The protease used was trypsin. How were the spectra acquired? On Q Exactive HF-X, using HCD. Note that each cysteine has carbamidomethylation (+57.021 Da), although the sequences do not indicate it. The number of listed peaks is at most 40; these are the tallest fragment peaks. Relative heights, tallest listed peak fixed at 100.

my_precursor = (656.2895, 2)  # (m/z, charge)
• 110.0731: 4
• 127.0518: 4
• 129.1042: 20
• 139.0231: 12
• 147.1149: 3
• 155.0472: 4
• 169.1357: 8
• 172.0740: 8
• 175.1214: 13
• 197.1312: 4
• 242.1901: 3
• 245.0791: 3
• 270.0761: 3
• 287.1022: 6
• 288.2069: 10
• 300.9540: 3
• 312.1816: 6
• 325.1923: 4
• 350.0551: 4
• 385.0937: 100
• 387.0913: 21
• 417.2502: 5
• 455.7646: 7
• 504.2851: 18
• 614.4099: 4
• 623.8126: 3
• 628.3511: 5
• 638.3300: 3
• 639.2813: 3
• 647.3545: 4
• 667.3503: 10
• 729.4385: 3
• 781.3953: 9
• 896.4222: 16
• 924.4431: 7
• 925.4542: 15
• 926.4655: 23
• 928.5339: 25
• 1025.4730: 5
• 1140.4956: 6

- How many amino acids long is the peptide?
  Number of residues: 11.

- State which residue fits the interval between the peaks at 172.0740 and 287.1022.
  Delta = 115.0282; match: aspartate (D) (residue mass 115.0269).

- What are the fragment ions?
  175.12 [y1 +R], 288.21 [y2 +L], 417.25 [y3 +E], 504.29 [y4 +S], 667.35 [y5 +Y], 781.40 [y6 +N], 896.42 [y7 +D], 1025.47 [y8 +E], 1140.50 [y9 +D], 172.07 [b2 +GN], 287.10 [b3 +D], 155.05 [b2-NH3], 270.08 [b3-NH3]

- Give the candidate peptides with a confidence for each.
  GNDEDNYSELR, 90%

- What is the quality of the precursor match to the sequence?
  Using the theoretical m/z of 656.2760, one obtains an error of +20.5 ppm.

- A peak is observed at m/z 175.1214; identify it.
  At m/z 175.1214: y1, corresponding to the last residue (R), charge 1+.

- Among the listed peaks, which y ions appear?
  y1, y2, y3, y4, y5, y6, y7, y8 and y9.

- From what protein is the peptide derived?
  Probable transcriptional regulatory protein RAK27_11645 (RAK27_11645, A0AAW9K3K2, Carnobacterium maltaromaticum), residues 73 to 83.